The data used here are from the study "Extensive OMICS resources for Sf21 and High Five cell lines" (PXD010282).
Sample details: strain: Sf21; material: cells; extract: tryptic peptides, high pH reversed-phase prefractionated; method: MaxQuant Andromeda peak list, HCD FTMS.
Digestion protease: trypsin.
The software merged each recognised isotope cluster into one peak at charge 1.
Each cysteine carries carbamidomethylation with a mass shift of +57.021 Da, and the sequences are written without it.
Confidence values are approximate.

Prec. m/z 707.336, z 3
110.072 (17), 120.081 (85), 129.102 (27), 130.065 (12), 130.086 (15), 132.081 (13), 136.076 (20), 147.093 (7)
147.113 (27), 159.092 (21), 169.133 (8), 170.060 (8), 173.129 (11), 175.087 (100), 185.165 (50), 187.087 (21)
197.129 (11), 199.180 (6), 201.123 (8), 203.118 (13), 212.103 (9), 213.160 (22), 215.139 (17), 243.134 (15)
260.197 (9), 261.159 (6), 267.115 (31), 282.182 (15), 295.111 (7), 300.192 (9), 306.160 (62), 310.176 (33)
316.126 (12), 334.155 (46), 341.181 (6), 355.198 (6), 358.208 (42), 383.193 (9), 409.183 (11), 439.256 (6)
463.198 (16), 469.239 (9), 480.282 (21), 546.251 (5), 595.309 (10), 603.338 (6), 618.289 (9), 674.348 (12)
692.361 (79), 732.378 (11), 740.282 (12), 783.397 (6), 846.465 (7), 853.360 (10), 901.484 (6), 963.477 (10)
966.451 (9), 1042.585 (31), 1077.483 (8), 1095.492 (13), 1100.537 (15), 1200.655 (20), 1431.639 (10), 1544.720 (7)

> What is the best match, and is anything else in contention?
FWEIISDEHGVDPN[Deamidated]GIYK
Conf.: confident, 99%

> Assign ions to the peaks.
110.072 imm(H) | 120.081 imm(F) | 129.102 y1-18 | 130.086 y1-17 | 136.076 imm(Y) | 147.113 y1 | 159.092 imm(W) | 173.129 IS-28 internal | 201.123 IS internal | 215.139 EI-28 internal | 243.134 EI internal | 306.160 a2 | 310.176 y2 | 316.126 WE internal | 334.155 b2 | 383.193 PN[Deamidated]GI internal | 409.183 HGVD internal | 463.198 b3 | 480.282 y4 | 546.251 PN[Deamidated]GIY internal | 595.309 y5 | 692.361 y6 | 963.477 y9 | 1100.537 y10 | 1431.639 y13 | 1544.720 y14

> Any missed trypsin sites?
None present.